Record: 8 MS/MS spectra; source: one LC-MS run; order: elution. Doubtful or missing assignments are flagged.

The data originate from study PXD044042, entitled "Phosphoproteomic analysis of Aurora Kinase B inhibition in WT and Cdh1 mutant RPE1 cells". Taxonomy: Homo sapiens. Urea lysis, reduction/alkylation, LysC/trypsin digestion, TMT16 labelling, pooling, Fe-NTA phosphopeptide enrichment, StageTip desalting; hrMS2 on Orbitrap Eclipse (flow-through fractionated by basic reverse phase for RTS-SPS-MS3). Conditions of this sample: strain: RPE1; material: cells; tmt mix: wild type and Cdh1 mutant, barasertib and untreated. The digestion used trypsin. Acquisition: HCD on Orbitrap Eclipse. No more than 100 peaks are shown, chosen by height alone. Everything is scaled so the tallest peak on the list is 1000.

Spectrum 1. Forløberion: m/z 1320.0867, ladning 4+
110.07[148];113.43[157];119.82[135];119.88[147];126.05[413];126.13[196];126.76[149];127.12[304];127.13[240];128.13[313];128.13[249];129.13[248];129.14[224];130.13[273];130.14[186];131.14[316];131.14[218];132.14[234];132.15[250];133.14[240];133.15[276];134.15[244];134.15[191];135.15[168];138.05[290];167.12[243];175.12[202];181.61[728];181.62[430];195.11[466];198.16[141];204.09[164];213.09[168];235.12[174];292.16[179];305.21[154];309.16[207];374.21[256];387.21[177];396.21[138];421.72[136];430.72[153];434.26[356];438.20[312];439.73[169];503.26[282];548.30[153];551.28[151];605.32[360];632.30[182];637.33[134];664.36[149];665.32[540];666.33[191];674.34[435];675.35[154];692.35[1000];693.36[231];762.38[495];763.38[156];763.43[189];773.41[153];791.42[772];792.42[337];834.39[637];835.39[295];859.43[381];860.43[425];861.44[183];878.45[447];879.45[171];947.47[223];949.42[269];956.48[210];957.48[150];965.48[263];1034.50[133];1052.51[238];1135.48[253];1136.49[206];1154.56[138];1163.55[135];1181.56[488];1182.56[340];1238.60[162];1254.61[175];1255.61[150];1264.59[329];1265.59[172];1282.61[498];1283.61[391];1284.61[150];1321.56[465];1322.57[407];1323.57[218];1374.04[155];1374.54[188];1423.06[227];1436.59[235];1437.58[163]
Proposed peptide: unassigned
Measured neutral mass: 5276.318 Da

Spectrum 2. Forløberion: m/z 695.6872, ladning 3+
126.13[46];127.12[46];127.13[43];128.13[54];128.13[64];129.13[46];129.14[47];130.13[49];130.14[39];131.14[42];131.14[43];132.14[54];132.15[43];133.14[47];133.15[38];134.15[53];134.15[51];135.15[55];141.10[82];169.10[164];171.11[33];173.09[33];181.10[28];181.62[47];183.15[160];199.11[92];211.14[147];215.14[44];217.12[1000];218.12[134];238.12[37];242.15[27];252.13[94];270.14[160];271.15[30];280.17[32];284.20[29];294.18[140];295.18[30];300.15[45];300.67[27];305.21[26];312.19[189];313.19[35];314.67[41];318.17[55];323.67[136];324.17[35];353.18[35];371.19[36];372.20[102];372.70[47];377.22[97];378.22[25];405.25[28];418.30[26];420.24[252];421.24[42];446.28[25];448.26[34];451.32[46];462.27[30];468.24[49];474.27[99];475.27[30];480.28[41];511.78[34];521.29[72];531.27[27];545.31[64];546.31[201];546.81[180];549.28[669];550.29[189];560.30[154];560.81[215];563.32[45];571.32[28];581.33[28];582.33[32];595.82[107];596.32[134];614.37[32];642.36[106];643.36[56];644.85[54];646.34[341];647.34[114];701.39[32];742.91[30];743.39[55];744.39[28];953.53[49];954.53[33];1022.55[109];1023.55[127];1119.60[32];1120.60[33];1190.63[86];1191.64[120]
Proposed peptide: no peptide assigned
Measured neutral mass: 2084.040 Da

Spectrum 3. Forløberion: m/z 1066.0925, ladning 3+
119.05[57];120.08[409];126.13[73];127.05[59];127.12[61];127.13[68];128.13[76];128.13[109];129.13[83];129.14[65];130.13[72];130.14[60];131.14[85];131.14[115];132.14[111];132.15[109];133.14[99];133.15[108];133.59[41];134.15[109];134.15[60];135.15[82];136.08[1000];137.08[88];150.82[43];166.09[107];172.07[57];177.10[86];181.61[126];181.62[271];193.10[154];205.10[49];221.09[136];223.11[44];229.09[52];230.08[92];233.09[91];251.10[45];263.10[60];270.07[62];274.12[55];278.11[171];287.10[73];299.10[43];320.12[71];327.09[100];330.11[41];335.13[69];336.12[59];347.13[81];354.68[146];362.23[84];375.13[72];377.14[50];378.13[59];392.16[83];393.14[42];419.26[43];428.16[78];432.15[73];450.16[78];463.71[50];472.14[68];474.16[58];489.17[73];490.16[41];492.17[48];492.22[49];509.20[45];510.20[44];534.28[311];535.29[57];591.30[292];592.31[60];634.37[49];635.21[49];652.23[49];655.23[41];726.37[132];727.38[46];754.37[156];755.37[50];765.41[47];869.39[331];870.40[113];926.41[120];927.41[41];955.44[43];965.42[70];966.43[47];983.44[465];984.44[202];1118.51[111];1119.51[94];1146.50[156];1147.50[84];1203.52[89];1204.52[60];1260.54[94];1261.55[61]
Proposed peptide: no confident match
Measured neutral mass: 3195.256 Da

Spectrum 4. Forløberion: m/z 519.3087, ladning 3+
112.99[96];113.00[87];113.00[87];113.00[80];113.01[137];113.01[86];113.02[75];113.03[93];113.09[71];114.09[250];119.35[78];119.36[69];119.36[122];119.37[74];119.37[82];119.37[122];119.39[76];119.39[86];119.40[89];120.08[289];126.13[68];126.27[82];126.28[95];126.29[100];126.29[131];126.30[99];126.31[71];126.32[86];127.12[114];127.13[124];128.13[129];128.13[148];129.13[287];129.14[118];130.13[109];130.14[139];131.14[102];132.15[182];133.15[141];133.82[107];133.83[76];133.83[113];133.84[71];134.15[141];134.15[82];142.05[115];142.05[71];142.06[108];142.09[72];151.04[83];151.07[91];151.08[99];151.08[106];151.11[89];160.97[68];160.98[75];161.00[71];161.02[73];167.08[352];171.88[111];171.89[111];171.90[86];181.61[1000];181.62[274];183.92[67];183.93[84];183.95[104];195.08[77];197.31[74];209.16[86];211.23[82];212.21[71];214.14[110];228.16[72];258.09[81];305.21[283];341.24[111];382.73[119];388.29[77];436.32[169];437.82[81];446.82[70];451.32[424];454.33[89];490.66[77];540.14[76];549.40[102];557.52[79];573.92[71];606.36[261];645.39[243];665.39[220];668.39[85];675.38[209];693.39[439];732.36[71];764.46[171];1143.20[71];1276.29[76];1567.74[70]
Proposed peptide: none found
Measured neutral mass: 1554.904 Da

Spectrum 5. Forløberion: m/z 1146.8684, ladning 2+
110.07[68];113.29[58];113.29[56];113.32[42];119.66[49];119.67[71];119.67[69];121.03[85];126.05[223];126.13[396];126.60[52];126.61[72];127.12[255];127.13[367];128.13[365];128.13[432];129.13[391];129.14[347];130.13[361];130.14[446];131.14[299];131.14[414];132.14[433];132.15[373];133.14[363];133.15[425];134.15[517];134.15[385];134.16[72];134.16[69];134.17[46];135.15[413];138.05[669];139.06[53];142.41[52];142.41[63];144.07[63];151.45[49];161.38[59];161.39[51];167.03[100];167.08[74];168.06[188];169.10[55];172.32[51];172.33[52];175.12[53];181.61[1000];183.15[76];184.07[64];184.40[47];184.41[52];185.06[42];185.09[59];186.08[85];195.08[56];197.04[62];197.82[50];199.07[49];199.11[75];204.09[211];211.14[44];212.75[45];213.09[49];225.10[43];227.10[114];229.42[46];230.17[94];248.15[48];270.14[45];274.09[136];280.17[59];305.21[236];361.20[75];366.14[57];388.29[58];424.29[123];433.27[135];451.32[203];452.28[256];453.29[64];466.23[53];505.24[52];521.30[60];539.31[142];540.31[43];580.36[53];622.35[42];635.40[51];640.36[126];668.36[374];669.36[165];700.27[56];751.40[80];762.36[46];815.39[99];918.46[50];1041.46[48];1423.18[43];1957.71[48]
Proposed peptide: unidentified
Measured neutral mass: 2291.722 Da

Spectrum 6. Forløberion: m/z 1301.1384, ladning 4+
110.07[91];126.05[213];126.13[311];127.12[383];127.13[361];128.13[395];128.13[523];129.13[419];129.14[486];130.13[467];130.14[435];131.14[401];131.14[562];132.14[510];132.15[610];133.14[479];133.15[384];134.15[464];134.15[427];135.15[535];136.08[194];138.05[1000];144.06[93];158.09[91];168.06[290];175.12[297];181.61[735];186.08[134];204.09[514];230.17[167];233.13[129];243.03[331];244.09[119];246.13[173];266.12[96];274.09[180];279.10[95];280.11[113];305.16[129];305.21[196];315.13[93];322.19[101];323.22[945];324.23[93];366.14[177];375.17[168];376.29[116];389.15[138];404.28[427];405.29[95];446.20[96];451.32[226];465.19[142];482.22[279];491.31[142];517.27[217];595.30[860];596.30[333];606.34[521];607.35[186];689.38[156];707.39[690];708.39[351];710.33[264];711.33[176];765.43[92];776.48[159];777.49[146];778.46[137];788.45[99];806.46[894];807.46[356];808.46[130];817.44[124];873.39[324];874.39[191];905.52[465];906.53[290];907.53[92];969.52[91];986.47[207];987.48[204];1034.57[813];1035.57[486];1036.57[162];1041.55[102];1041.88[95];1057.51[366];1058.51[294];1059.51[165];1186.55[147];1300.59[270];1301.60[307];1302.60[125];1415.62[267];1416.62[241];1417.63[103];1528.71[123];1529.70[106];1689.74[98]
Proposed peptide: no confident match
Measured neutral mass: 5200.524 Da

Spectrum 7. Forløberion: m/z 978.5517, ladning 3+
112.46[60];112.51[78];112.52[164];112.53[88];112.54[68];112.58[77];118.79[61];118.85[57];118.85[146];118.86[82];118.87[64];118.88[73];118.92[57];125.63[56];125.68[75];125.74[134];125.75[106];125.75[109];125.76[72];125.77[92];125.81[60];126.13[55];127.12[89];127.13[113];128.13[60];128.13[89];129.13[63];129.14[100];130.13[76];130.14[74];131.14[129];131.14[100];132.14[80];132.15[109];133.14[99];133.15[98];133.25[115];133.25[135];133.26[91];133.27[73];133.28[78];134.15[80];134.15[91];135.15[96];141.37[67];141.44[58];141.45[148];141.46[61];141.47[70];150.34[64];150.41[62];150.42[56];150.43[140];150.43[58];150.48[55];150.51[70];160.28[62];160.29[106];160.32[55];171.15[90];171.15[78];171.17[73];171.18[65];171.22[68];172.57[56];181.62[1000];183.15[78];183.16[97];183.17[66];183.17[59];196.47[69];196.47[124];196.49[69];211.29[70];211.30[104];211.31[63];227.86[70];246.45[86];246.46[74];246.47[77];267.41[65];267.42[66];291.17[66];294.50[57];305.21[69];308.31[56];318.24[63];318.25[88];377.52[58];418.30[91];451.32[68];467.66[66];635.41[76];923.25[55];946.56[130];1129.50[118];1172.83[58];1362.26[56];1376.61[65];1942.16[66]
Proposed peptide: unknown
Measured neutral mass: 2932.633 Da

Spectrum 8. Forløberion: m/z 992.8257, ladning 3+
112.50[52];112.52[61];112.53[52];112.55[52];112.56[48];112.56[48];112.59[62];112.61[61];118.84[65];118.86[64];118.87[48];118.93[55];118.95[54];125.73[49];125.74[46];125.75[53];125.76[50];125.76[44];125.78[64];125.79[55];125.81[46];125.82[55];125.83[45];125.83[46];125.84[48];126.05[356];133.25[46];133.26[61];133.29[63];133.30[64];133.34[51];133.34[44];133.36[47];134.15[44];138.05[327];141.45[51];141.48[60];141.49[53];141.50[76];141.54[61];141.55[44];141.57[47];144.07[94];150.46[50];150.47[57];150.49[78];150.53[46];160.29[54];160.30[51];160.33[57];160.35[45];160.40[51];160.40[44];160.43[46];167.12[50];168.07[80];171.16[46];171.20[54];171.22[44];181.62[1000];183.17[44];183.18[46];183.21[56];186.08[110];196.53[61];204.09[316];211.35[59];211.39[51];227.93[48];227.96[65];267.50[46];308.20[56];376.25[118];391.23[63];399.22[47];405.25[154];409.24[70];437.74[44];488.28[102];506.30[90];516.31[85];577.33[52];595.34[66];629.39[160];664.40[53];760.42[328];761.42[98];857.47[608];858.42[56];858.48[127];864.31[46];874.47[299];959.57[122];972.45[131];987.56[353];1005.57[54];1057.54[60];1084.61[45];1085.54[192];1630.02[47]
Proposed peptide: not identified
Measured neutral mass: 2975.455 Da